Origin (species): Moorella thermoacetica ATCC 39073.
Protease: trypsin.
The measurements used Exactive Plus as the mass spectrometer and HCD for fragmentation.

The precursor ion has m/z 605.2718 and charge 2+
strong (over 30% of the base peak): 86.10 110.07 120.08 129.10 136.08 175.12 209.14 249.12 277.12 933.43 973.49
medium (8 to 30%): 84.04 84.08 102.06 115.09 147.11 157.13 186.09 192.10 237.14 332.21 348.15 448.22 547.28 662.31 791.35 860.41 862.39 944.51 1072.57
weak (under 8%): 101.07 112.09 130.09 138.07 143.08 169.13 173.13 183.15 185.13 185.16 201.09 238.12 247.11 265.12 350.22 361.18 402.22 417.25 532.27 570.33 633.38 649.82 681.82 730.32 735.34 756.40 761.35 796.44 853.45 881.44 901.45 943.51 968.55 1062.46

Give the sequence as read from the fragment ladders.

The neutral mass calculated from the precursor m/z 605.2718 and charge 2+ is 1208.529 Da.

y ions read from the C-terminal end; the starting point is water plus a proton (19.018):
y1 175.12: +156.10 = R
y 361.18: +186.06 = maybe W, or A + D, or E + G; order not shown
y 448.22: +87.04 = S
y 547.28: +99.06 = V
y 662.31: +115.03 = D
y 791.35: +129.04 = E
y 862.39: +71.04 = A
y 933.43: +71.04 = A
y 1062.46: +129.03 = E
End of the y ladder to MH+: 147.08 = F

The b series goes from the N-terminus, and its starting value is a proton (1.007):
b2 277.12: +276.11 = maybe E + F; order not shown
b3 348.15: +71.03 = A

So far the sequence reads FEAAEDVS<gap 186.06>R, with masses in place of the unread parts.

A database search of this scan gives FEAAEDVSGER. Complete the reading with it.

GE weighs 186.064, for the gap of 186.06.
The whole peptide comes to 1208.531 Da, against 1208.529 measured.

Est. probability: 99%
Peak identities:
84.04 → E-H2O immonium
102.06 → E immonium
112.09 → R-NH3 immonium
115.09 → AA-CO internal
120.08 → F immonium
143.08 → AA internal
175.12 → y1
201.09 → EA internal
249.12 → a2
277.12 → b2
348.15 → b3
361.18 → y3
448.22 → y4
547.28 → y5
662.31 → y6
791.35 → y7
862.39 → y8
933.43 → y9
1062.46 → y10
Likely also present: HVIVNDDLER (2+, m/z 605.31): b3 350.22, y3 417.25, y4 532.27, y6 761.35, y7 860.41, y8 973.49, y9 1072.57